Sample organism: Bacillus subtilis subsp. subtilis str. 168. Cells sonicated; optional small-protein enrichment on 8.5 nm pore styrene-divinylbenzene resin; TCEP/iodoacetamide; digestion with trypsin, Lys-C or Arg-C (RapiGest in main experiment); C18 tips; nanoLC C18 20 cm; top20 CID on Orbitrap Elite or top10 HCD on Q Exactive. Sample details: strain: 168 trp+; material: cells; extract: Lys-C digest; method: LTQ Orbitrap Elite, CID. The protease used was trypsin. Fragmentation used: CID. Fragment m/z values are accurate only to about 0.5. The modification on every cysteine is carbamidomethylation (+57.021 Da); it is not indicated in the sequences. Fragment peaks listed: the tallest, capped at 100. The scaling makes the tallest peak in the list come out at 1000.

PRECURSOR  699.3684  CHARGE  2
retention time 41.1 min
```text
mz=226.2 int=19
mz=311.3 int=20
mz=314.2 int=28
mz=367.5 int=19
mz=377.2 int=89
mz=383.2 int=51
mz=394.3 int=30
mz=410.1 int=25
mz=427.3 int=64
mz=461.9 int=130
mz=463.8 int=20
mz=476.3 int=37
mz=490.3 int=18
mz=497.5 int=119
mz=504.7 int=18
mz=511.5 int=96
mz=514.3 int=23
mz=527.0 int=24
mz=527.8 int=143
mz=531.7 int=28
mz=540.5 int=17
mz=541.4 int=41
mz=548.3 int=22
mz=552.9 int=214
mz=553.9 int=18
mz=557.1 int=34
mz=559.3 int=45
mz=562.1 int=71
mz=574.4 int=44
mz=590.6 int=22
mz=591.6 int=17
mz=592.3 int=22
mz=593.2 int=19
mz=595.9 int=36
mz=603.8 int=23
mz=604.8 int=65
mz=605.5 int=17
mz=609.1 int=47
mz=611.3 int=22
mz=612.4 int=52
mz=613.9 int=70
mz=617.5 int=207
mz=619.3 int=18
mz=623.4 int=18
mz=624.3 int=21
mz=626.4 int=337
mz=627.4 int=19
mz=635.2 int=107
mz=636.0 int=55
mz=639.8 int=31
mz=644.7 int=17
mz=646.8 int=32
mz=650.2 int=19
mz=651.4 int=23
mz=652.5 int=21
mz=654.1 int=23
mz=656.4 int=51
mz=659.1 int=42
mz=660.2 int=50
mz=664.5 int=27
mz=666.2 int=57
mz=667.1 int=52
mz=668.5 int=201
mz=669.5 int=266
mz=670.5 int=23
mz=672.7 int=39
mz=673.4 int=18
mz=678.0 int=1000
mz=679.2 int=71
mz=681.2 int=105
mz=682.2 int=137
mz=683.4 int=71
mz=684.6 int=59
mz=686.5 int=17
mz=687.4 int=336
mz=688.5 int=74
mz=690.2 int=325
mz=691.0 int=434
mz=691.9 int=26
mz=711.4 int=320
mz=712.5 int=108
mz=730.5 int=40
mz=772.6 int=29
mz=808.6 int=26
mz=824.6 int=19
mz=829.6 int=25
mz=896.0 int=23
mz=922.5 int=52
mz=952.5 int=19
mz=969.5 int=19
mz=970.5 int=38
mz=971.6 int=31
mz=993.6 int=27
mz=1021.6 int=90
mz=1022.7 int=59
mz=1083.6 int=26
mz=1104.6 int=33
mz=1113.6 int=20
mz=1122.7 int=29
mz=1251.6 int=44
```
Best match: (carb)-GGIRFHPNVTEK
Certainty: 80%
Other candidates: -
Peak annotations: y(3) 377.2, b(4)-NH3 410.1, b(4) 427.3, b(8)²⁺ 461.9, y(4) 476.3, b(9)²⁺ 511.5, b(10)-H2O²⁺ 552.9, b(5) 574.4, b(11)-H2O²⁺ 617.5, b(11)²⁺ 626.4, y(6)-H2O 669.5, y(6)-H2O 13C 670.5, y(6) 687.4, y(6) 13C 688.5, precursor-H2O²⁺ 690.2, b(6) 711.4, b(6) 13C 712.5, b(7) 808.6, b(8) 922.5, b(9) 1021.6, b(9) 13C 1022.7, b(10)-H2O 1104.6, b(10) 1122.7, b(11) 1251.6